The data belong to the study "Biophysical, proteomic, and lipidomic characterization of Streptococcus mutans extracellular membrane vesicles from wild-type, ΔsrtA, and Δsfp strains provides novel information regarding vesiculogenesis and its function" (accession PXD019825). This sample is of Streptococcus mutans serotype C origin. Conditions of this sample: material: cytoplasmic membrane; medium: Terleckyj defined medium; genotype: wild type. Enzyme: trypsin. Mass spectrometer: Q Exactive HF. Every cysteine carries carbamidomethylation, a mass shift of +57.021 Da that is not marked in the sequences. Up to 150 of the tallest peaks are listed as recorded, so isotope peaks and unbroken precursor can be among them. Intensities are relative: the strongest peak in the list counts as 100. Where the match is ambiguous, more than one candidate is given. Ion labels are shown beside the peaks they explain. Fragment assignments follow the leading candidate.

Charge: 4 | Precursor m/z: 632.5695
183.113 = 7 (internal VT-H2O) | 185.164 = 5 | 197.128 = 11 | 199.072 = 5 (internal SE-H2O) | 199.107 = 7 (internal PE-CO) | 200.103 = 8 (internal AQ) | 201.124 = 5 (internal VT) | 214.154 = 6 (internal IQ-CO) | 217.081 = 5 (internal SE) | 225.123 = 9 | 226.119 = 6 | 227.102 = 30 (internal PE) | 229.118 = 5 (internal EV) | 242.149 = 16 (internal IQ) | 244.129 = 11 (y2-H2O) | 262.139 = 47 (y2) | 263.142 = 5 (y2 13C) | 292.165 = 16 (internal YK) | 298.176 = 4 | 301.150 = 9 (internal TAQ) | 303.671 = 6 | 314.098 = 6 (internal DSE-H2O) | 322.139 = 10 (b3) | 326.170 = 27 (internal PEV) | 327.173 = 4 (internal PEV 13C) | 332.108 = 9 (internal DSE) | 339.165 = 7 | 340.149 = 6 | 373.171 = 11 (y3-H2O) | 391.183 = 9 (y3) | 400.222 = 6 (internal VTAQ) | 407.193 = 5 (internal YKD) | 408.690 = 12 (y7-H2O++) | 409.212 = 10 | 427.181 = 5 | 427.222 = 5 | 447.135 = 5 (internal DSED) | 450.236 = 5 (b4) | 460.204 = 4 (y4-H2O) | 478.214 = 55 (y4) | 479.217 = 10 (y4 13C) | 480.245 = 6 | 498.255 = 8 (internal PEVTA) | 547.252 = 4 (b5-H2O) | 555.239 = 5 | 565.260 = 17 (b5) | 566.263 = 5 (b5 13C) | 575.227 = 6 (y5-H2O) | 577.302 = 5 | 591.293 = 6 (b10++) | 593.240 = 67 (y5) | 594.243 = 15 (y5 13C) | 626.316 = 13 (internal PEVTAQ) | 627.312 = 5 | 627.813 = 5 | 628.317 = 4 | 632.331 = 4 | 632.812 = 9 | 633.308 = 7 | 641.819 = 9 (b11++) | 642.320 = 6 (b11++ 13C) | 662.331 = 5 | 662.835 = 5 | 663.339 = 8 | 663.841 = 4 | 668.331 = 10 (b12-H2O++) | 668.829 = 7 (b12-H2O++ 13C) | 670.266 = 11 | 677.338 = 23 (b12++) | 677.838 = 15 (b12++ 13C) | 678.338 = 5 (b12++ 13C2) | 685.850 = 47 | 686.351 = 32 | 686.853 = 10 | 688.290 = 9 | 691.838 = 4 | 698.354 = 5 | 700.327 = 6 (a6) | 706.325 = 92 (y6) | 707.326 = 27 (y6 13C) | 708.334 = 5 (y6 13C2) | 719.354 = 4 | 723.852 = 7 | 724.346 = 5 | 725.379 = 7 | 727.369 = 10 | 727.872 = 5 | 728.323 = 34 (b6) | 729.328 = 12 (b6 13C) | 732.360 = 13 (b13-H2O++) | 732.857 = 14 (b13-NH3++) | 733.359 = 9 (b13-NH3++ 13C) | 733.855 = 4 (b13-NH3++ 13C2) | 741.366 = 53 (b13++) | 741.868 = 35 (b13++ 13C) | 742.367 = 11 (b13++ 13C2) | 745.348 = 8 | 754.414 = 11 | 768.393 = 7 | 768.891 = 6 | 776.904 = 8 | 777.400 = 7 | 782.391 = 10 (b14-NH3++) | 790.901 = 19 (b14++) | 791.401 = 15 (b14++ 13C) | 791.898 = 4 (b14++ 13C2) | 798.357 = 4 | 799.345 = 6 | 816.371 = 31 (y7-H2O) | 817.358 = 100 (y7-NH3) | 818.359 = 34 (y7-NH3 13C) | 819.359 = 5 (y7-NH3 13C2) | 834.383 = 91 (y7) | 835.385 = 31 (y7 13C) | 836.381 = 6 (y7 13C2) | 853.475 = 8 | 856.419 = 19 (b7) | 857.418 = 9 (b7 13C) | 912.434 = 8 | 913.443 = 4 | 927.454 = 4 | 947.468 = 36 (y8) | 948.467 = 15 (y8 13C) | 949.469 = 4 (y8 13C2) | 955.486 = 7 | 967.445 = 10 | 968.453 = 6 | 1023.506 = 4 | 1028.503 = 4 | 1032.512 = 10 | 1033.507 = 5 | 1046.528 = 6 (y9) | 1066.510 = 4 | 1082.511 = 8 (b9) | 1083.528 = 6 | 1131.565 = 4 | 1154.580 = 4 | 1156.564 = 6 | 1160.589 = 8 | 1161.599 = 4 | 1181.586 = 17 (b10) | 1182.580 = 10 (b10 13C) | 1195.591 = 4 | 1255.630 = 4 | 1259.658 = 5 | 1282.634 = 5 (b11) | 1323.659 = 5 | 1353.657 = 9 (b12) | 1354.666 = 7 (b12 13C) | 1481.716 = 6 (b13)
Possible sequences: {"SAYKDYKPEVTAQVIQLDSEDK": "99%"}
Modifications: none
Molecular formula: C111H175N27O40
Monoisotopic mass: 2526.2490 Da
Error: -0.0 ppm
Intensity explained: 74%
From protein: Foldase protein PrsA (prsA, Q8CVC6)
Species: Streptococcus mutans